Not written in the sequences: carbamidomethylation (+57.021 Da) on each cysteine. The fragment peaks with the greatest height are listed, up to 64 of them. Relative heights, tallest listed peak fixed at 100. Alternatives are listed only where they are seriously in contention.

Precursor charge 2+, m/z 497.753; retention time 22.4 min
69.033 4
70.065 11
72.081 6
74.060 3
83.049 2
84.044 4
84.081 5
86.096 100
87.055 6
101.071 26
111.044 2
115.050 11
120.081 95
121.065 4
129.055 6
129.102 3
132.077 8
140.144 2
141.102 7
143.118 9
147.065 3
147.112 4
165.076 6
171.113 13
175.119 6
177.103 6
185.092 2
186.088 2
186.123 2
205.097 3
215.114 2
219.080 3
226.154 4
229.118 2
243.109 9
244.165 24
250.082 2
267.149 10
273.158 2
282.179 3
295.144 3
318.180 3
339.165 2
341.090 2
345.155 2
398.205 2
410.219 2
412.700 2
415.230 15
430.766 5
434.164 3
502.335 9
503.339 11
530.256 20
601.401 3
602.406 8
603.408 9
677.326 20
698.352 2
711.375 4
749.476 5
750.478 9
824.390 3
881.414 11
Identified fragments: y1 +K at 147.11; y2 +P at 244.17; y4 +GN at 415.23; y5 +D at 530.26; y6 +F at 677.33; y6²⁺ at 339.17; y7 +F at 824.39; y7²⁺ at 412.70; y8 +G at 881.41; b2 +LG at 171.11; b3 +F at 318.18; y1-H2O at 129.10; y2-H2O at 226.15; y4-NH3 at 398.21; a2 at 143.12; int. GF-CO at 177.10; int. GF at 205.10; int. FF-CO at 267.15; int. FF at 295.14; int. FDGN at 434.16; immonium P at 70.07; immonium K-NH3 at 84.08; immonium L/I at 86.10; immonium N at 87.06; immonium F at 120.08
Matches:
1. LGFFDGNPK (firm, 99%)
Molecular formula: C47H67N11O13; Calculated monoisotopic mass: 993.4920 Da; Intensity explained: 65%; Backbone bonds with an ion: 7 of 8; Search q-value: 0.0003; Neutral mass: 993.491 Da; Stretches of unproven order: G6-N7

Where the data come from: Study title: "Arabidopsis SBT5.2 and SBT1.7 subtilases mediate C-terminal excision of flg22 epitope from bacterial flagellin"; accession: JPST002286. Sample conditions: organism: Arabidopsis thaliana; strain: Columbia; material: native 2D gel piece of submerged culture medium; genotype: wild type; medium: B5 liquid medium with 1% sucrose; extract: in-gel Lys-C/trypsin digest. The protease used was trypsin. Run on Q Exactive, fragmented with HCD.